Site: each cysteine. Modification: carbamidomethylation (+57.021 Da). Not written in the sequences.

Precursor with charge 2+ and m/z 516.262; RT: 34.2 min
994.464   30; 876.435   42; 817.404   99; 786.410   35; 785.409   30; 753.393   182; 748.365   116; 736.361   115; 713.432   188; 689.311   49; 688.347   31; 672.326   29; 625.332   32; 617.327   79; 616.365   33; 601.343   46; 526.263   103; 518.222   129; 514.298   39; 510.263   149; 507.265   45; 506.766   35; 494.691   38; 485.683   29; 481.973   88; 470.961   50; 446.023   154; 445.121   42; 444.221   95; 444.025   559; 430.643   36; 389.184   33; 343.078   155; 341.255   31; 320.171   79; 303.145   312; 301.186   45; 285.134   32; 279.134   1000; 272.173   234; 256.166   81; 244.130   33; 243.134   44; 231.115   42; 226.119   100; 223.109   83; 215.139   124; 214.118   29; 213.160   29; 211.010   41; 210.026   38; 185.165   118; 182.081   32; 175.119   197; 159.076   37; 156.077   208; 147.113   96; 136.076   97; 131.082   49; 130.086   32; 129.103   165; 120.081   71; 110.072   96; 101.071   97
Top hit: DKPANVQPY
Reliability: 99%
Elemental formula: C46H70N12O15; Calculated monoisotopic mass: 1030.5084 Da; From protein: Cytoplasmic FMR1-interacting protein (Cyfip2, A0A0G2JT63); Position in protein: 902-910; Species: Rattus norvegicus; Precursor neutral mass: 1030.509 Da
Labelled peaks: {"101.07": "imm Q", "136.08": "imm Y", "182.08": "y1+", "226.12": "b2-H2O+", "244.13": "b2+", "279.13": "y2+", "389.18": "y3-H2O+", "526.26": "b5+", "625.33": "b6+", "736.36": "b7-NH3+", "753.39": "b7+"}

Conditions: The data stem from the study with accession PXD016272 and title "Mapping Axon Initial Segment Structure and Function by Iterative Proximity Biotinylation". The sample is from Rattus norvegicus. Recorded for this sample: strain: Sprague-Dawley; material: primary hippocampal neurons; extract: streptavidin pull-down of biotinylated proteins. The sample was digested using trypsin. Fragmentation: HCD.